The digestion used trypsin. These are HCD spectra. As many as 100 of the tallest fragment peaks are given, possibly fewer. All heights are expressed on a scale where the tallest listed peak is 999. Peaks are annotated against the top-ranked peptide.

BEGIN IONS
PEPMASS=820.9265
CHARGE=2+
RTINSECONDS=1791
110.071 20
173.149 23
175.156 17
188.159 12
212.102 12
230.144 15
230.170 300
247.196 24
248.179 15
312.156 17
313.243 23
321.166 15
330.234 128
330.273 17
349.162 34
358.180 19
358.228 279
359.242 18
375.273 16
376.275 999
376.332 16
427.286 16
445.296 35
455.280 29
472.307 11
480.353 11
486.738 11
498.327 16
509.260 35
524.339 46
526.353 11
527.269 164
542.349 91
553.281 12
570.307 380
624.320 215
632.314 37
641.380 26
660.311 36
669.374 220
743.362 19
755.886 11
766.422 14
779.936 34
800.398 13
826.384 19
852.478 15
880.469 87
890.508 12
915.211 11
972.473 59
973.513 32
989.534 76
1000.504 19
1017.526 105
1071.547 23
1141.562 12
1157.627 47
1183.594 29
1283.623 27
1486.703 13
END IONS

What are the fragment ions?
376.275 y1
527.269 y2
624.320 y3
972.473 y6
486.738 y6^2
1071.547 y7
1283.623 y9
358.228 b1
455.280 b2
570.307 b3
669.374 b4
766.422 b5
880.469 b6
1017.526 b7
509.260 b7^2
359.242 y1-17
553.281 b3-17
1000.504 b7-17
330.234 a1
427.286 a2
641.380 a4
852.478 a6
989.534 a7
212.102 internal PN
312.156 internal PDV
349.162 internal PNH
660.311 internal PDVPNH
110.071 Imm-H
230.170 intact tag

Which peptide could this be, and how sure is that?
[TMT6plex]-QPDVPNHPC[Trioxidation]K[TMT6plex] 0.90

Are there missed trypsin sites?
None were missed.

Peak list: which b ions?
b1, b2, b3, b4, b5, b6 and b7.